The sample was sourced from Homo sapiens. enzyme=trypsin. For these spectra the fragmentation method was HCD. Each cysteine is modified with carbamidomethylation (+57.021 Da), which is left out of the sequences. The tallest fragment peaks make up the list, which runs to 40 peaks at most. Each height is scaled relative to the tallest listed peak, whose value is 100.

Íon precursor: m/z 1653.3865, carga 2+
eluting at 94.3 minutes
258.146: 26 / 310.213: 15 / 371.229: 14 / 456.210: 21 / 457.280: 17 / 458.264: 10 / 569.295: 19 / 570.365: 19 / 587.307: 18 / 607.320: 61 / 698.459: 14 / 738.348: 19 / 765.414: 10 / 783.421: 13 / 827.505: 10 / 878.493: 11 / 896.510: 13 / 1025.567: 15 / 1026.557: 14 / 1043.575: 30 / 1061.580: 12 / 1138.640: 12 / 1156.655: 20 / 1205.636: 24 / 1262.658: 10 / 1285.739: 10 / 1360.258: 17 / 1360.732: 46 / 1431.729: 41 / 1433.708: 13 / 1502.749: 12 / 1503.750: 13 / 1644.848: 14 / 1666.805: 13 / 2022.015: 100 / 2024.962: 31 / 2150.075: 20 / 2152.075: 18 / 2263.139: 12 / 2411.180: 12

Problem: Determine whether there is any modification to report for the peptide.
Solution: No, there is none to report.

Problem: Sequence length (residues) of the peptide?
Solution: 31 residues long.

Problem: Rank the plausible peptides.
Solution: SAVLSEPVLFLKPSTAYAPEGSPILMPAYTR
Est. probability: 99%
Alternative assignments: none found

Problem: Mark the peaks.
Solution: 258.146 b3 | 310.213 int. PVL | 371.229 b4 | 457.280 int. PVLF | 458.264 b5 | 569.295 b6-H2O | 570.365 int. PVLFL | 587.307 b6 | 607.320 y5 | 698.459 int. PVLFLK | 738.348 y6 | 765.414 b8-H2O | 783.421 b8 | 878.493 b9-H2O | 896.510 b9 | 1025.567 b10-H2O | 1043.575 b10 | 1061.580 y9 | 1138.640 b11-H2O | 1156.655 b11 | 1205.636 y11 | 1431.729 y13 | 1502.749 y14 | 1503.750 y14 13C | 1644.848 precursor-NH3²⁺ | 2022.015 y19 | 2150.075 y20 | 2263.139 y21

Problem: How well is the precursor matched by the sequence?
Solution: By calculation the m/z is 1653.3781, which means an error of +5.1 ppm.